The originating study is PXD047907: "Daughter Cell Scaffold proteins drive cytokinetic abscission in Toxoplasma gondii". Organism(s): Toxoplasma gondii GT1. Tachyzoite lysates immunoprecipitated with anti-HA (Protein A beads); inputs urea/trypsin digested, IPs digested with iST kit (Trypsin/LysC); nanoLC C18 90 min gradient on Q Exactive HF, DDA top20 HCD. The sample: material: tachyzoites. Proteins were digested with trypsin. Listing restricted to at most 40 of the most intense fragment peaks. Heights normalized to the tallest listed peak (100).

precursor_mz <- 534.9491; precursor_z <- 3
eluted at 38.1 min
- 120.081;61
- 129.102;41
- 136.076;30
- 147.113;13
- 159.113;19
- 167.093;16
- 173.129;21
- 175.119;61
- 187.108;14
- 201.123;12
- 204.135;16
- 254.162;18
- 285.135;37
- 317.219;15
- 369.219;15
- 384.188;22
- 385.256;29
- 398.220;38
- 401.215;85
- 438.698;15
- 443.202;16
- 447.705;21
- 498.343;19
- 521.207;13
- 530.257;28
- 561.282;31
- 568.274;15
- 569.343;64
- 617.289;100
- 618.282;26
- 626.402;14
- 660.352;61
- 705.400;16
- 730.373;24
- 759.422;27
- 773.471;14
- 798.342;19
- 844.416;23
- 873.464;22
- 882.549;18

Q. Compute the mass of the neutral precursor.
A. 1601.825 Da; that is (m/z − 1.00728) times 3.

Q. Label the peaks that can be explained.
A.
| m/z | ion |
|---|---|
| 175.119 | y1 +R |
| 401.215 | y3 +PE |
| 530.257 | y4 +E |
| 617.289 | y5 +S |
| 730.373 | y6 +L |
| 844.416 | y7 +N |
| 285.135 | b2 +FH |
| 398.220 | b3 +I |
| 561.282 | b4 +Y |
| 660.352 | b5 +V |
| 759.422 | b6 +V |
| 873.464 | b7 +N |
| 384.188 | y3-17 |
| 173.129 | internal LS-28 |
| 201.123 | internal LS |
| 120.081 | imm F |
| 136.076 | imm Y |

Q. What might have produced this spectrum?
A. FHIYVVNLSEPER (prob. 99%)